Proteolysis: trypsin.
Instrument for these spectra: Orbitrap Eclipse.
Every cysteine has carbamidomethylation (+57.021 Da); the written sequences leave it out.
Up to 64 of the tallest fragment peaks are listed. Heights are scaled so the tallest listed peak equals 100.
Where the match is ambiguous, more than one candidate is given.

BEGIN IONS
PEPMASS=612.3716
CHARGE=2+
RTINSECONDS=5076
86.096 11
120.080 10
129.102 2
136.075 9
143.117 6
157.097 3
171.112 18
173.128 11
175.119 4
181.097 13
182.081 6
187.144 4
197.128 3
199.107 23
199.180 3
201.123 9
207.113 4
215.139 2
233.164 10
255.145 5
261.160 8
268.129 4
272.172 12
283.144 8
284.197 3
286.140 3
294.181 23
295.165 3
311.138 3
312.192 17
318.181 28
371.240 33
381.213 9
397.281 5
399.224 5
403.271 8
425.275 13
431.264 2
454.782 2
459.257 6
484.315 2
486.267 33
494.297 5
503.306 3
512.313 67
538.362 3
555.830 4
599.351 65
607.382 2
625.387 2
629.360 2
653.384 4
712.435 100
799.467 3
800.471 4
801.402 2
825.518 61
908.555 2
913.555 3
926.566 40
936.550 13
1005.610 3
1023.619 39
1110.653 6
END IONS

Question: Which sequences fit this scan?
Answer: ISPTILLDVPR (confidence 0.99)

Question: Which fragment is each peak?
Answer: 86.096: Imm-L/I | 171.112: internal PT-CO | 173.128: a2 | 175.119: y1 | 181.097: internal PT-H2O | 187.144: internal TI-CO | 197.128: internal VP | 199.107: internal PT | 201.123: b2 | 215.139: internal TI | 255.145: y2-NH3 | 268.129: internal SPT-H2O | 272.172: y2 | 286.140: internal SPT | 294.181: internal PTI-H2O | 312.192: internal PTI | 371.240: y3 | 381.213: b4-H2O | 399.224: b4 | 425.275: internal PTIL | 454.782: y8-H2O++ | 484.315: a5 | 486.267: y4 | 494.297: b5-H2O | 503.306: y9-H2O++ | 512.313: b5 | 538.362: internal PTILL | 555.830: y10++ | 599.351: y5 | 607.382: b6-H2O | 625.387: b6 | 653.384: internal PTILLD | 712.435: y6 | 825.518: y7 | 908.555: y8-H2O | 926.566: y8 | 1005.610: y9-H2O | 1023.619: y9 | 1110.653: y10

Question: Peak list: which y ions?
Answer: y1, y2, y3, y4, y5, y6, y7, y8, y9 and y10.